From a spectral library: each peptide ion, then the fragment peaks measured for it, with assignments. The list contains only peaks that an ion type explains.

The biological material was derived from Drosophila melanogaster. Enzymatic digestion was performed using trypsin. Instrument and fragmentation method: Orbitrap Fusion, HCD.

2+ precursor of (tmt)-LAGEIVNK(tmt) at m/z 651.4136
230.170 100 cleaved tag
258.107 5 int. AGE
315.259 18 a1
343.254 28 b1
376.275 25 y1
386.296 3 a2
414.291 14 b2
471.313 5 b3
490.317 21 y2
572.359 8 y3-NH3
589.386 20 y3
600.354 31 b4
642.410 3 p-H2O++
642.897 4 p-NH3++
685.445 7 y4-NH3
702.473 4 y4
713.440 21 b5
812.507 12 b6
888.535 11 y6
926.552 4 b7
959.572 17 y7
Assignment confidence: 0.99

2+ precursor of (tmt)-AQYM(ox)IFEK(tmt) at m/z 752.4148
120.081 4 immonium F
136.076 9 immonium Y
230.170 78 cleaved tag
273.212 18 a1
301.206 23 b1
376.275 31 y1
401.271 8 a2
429.266 30 b2
505.318 12 y2
564.333 35 a3
592.329 14 b3
652.385 26 y3
675.365 25 b4-CH4SO
720.418 100 p-CH4SO++
765.470 8 y4
788.450 11 b5-CH4SO
848.505 19 y5-CH4SO
935.520 11 b6-CH4SO
1011.568 10 y6-CH4SO
Assignment confidence: 0.99

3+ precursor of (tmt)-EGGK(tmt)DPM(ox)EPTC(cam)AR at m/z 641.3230
175.119 17 y1
230.170 20 cleaved tag
246.156 7 y2
389.161 6 y3-NH3
406.186 7 y3
464.268 6 b5-H2O++
473.273 100 b5++
604.286 19 y5
619.989 81 p-CH4SO+++
659.840 9 b8++
913.420 70 y8-CH4SO
977.419 11 y8
Assignment confidence: 0.99

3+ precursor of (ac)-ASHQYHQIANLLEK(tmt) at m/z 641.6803
110.071 100 immonium H
136.076 28 immonium Y
230.170 71 cleaved tag
376.275 51 y1
429.185 20 int. HQY
447.696 84 b7++
466.204 21 b4
505.319 58 y2
618.400 61 y3
629.268 60 b5
738.329 24 a6
766.325 53 b6
Assignment confidence: 0.99

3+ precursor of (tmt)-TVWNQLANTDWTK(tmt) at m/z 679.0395
159.091 71 immonium W
186.087 7 int. AN
198.087 5 int. NT-H2O
216.098 12 int. NT
230.169 61 cleaved tag
243.108 9 int. NQ
301.129 8 int. WN
313.185 6 int. QLA
331.217 17 b1
376.275 58 y1
402.291 9 a2
430.285 100 b2
459.313 5 y2-H2O
477.323 68 y2
588.371 7 a3
616.364 55 b3
663.402 47 y3
702.412 7 a4
730.407 40 b4
778.429 25 y4
830.473 14 a5
841.436 7 b5-NH3
858.465 57 b5
879.477 12 y5
943.557 5 a6
971.552 13 b6
993.521 7 y6
1042.587 5 b7
1064.555 6 y7
Assignment confidence: 0.99